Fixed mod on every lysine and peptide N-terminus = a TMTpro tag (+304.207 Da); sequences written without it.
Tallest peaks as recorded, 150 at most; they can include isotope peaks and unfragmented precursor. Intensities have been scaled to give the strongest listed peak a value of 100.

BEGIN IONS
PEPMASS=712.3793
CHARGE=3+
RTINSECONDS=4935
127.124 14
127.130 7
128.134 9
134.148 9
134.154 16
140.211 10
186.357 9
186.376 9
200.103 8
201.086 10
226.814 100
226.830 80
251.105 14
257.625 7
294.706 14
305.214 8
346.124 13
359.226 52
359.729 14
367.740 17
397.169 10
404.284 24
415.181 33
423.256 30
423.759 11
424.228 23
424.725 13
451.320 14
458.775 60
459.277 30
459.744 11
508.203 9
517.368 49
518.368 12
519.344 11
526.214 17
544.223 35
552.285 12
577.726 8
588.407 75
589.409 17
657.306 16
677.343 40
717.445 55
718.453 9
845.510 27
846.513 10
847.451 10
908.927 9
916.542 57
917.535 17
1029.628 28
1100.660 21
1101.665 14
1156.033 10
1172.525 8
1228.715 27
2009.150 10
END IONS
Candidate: VLAEQALAQPTTDELMT
Probability correct: 99%
Modifications: only the fixed ones
Theoretical neutral mass: 2134.1152 Da
Observed mass: 2134.116 Da
Residues the ladder does not order: P10-L15, M16-T17
Peaks accounted for: 127.124 tag reporter | 127.130 tag reporter | 128.134 tag reporter | 134.148 tag reporter | 134.154 tag reporter | 251.105 y2 | 305.214 cleaved tag | 346.124 int TDE | 404.284 b1 | 415.181 int PTTD | 517.368 b2 | 518.368 b2 isotope | 544.223 int PTTDE | 588.407 b3 | 589.409 b3 isotope | 657.306 int PTTDEL | 717.445 b4 | 718.453 b4 isotope | 845.510 b5 | 846.513 b5 isotope | 916.542 b6 | 1029.628 b7 | 1100.660 b8 | 1101.665 b8 isotope | 1228.715 b9

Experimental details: Cleaved with trypsin. MS/MS acquired on Orbitrap Fusion Lumos.